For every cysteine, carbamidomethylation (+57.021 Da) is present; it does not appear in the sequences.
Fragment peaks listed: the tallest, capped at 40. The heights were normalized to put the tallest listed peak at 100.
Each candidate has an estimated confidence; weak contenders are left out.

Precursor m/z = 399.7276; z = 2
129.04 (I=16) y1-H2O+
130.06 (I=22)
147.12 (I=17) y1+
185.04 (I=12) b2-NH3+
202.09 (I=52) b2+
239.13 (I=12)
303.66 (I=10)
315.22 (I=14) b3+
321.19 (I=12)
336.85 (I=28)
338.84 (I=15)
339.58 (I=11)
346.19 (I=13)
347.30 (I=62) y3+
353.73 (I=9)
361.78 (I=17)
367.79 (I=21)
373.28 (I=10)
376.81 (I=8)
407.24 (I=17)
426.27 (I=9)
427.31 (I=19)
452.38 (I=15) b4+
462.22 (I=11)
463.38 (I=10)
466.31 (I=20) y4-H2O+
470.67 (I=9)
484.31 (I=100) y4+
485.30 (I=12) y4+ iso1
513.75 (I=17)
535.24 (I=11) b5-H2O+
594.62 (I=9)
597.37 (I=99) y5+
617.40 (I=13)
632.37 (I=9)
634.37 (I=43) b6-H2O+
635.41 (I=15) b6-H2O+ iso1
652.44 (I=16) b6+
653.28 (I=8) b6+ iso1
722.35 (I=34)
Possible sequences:
#1 SNLHTVK [95%]
Modifications: none
Chemical formula: C34H59N11O11
Precursor mass error: +1.4 ppm
Measured neutral mass: 797.441 Da
Order not shown by the fragments: S1-N2, T5-V6

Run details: Species listed for the study: Mus musculus and Rattus norvegicus. The sample: material: brain membrane fraction; treatment: affinity purification with anti-NRX1-3; method: Orbitrap Elite, CID top10. Enzyme used for proteolysis: trypsin. Fragmentation technique: CID. Fragment tolerance: 0.5 m/z.